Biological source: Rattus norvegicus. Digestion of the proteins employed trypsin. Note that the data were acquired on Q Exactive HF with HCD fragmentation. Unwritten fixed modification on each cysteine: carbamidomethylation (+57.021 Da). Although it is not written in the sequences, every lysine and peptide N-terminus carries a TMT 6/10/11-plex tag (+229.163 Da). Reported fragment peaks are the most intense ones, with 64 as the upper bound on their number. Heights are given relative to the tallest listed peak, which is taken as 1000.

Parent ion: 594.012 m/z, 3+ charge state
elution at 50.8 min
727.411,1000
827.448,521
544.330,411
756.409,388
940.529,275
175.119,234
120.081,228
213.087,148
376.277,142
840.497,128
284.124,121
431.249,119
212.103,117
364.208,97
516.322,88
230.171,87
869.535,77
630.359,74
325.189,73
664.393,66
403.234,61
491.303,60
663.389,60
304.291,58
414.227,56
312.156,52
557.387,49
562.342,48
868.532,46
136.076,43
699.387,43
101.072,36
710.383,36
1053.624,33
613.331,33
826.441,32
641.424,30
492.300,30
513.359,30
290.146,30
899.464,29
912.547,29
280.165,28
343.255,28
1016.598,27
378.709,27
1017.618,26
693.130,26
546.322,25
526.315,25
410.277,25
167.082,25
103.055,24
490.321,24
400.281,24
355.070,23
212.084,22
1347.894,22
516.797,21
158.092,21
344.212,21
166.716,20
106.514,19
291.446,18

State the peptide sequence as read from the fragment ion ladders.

Precursor neutral mass is 1779.014 Da (m/z 594.012, charge state 3+).

y ladder from the C-terminus, baseline water + proton = 19.018:
y1 175.119: +156.101 = R
y2 290.146: +115.027 = D
y3 403.234: +113.088 = L/I
y4 516.322: +113.088 = L/I
y5 630.359: +114.037 = N
y6 727.411: +97.052 = P
y7 840.497: +113.086 = L/I
Last y ion to MH+: 939.52 = an unread stretch

b ladder as read from the N-terminus, with a proton (1.007) as the base:
b1 344.212: +343.205 = N with the terminal +229.16
b2 431.249: +87.037 = S
b3 544.330: +113.081 = L/I
b5 756.409: +212.079 = possibly D + P
b6 827.448: +71.039 = A
b7 940.529: +113.081 = L/I
b8 1053.624: +113.095 = L/I

The steps fix NSL<212.079>ALLPNLLDR, where a mass stands for residues that they leave open. Any L could be I.

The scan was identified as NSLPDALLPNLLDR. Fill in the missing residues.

Gap 212.079 -> PD (212.080)
Peptide mass: 1779.009 Da (calculated).

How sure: confident
Identified fragments: y1-NH3 158.092; y1 175.119; PN internal 212.103; PD internal 213.087; intact tag 230.171; PDA internal 284.124; y2 290.146; LPN internal 325.189; b1 344.212; y6^2 364.208; y3 403.234; b2 431.249; y4 516.322; b3-H2O 526.315; b3 544.330; y5-NH3 613.331; y5 630.359; y6-NH3 710.383; y6 727.411; b5 756.409; b6 827.448; y7 840.497; b7 940.529; b8 1053.624
Probable second peptide in the scan: ITLPVDFVTADK/3 at m/z 593.02, with y1 376.277; y2 491.303; b3 557.387; y3 562.342; y4 663.389; b6 868.532